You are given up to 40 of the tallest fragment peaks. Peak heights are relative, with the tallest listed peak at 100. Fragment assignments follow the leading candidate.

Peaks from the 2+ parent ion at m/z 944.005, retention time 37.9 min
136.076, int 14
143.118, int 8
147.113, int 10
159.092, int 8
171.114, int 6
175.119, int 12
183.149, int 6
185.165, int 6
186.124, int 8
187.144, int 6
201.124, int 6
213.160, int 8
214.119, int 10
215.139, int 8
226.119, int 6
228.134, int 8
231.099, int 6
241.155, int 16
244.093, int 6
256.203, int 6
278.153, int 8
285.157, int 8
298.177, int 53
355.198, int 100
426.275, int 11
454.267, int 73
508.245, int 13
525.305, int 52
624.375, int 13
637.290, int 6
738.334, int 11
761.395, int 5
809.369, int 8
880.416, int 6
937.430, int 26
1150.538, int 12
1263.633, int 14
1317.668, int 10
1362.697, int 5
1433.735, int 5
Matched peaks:
mz,ion
143.118,internal-VA-CO
147.113,y1
171.114,internal-VA
186.124,internal-NV-CO
213.160,a2
214.119,internal-NV
228.134,internal-IN
231.099,internal-TE
241.155,b2
278.153,y2
285.157,internal-GGVA
298.177,b3
355.198,b4
426.275,a5
454.267,b5
508.245,y4
525.305,b6
624.375,b7
637.290,y5
738.334,y6
809.369,y7
880.416,y8
937.430,y9
1150.538,y11
1263.633,y12
1362.697,y13
1433.735,y14
Sequence: [Formyl]-IVGGVAVINVGAATETEMK (90%)
Calculated monoisotopic mass: 1885.9819 Da
Explained intensity: 84%
Bond coverage: 15 of 18
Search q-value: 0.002
Species: Nitrospira moscoviensis
Neutral mass: 1885.995 Da

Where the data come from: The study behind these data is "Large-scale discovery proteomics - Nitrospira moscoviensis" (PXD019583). The biological material was derived from Nitrospira moscoviensis. Peptides were produced with trypsin as the protease. Note that the instrument was Q Exactive.